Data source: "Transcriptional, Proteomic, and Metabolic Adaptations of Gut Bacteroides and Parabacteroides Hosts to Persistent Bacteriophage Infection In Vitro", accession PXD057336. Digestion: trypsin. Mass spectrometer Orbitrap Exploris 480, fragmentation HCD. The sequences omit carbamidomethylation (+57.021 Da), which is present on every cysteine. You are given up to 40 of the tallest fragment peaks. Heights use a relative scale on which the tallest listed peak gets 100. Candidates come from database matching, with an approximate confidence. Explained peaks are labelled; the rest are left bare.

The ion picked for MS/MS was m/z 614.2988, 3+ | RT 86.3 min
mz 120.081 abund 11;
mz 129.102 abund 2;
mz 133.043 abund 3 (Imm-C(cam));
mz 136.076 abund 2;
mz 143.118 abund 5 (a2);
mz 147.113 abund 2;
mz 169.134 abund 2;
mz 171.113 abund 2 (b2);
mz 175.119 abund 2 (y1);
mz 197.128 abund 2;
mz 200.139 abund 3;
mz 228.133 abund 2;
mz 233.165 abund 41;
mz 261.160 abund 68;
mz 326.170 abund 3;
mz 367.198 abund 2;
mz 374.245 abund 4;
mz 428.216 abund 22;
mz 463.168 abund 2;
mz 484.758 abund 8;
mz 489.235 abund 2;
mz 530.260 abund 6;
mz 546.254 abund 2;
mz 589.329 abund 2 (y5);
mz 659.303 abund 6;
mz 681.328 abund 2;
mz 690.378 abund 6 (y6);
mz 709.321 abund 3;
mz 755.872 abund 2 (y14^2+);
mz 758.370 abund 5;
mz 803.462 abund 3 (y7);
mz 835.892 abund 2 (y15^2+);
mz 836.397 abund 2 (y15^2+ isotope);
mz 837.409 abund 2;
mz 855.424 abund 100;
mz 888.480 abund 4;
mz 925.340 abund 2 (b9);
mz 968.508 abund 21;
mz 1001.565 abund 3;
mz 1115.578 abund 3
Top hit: GICGTDANNLLTSVVER and a sodium ion in place of a proton (+21.982 Da), position not fixed by the fragments (20%); GLCGTDANNLLTSVVER + a sodium ion in place of a proton (+21.982 Da) (site open) (20%)
Mass alone cannot separate the I and L versions.
Observed mass: 1839.875 Da